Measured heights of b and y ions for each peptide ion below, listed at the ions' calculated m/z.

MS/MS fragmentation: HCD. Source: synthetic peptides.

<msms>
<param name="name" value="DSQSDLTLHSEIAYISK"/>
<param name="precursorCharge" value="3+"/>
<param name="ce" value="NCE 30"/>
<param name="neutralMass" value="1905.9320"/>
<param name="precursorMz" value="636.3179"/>
<mzs>147.1128 203.0663 234.1448 331.1248 347.2289 510.2922 524.2771 580.8192 581.3293 631.3430 687.8850 694.4134 745.3985 788.9145 823.4560 852.9438 910.4880 1047.5470 1160.6310</mzs>
<intensities>19 22 43 4 16 10 36 13 16 30 23 9 25 100 6 10 35 29 9</intensities>
<assignment>"y1+" "b2+" "y2+" "b3+" "y3+" "y4+" "y9++" "y10++" "y5+" "y11++" "y12++" "y6+" "y13++" "y14++" "y7+" "y15++" "y8+" "y9+" "y10+"</assignment>
</msms>

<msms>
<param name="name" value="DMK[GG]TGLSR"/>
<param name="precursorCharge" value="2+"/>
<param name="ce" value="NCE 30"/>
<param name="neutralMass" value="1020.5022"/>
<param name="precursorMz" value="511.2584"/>
<mzs>175.1190 247.0747 262.1510 375.2350 388.2247 432.2565 453.7449 489.2126 533.3042 590.2603 775.4421 847.3978 906.4825</mzs>
<intensities>9 5 10 3 34 36 33 29 100 4 37 1 2</intensities>
<assignment>"y1+" "b2+" "y2+" "y3+" "y6++" "y4+" "y7++" "b3+" "y5+" "b4+" "y6+" "b7+" "y7+"</assignment>
</msms>

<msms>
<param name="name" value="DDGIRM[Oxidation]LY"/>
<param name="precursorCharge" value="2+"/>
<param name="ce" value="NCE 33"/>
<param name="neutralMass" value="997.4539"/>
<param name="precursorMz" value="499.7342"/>
<mzs>182.0812 231.0612 279.1375 288.0826 295.1652 352.6552 557.2678 598.3018 704.3032 711.3858 768.4073 817.3873 883.4342</mzs>
<intensities>100 72 2 41 8 12 26 57 49 12 65 35 4</intensities>
<assignment>"y1+" "b2+" "b5++" "b3+" "y2+" "b6++" "b5+" "y4+" "b6+" "y5+" "y6+" "b7+" "y7+"</assignment>
</msms>

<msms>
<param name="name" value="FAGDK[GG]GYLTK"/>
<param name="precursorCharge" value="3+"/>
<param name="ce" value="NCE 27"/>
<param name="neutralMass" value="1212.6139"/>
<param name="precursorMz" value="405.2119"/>
<mzs>147.1128 219.1128 248.1605 276.1343 317.1532 361.2445 391.1612 412.2372 469.7507 498.2614 524.3079 533.7800 581.3293 633.2991 823.4672 853.3839 938.4942 995.5156</mzs>
<intensities>42 58 72 4 3 41 8 13 89 36 21 39 100 3 7 4 10 2</intensities>
<assignment>"y1+" "b2+" "y2+" "b3+" "b5++" "y3+" "b4+" "y6++" "y7++" "y8++" "y4+" "y9++" "y5+" "b5+" "y6+" "b7+" "y7+" "y8+"</assignment>
</msms>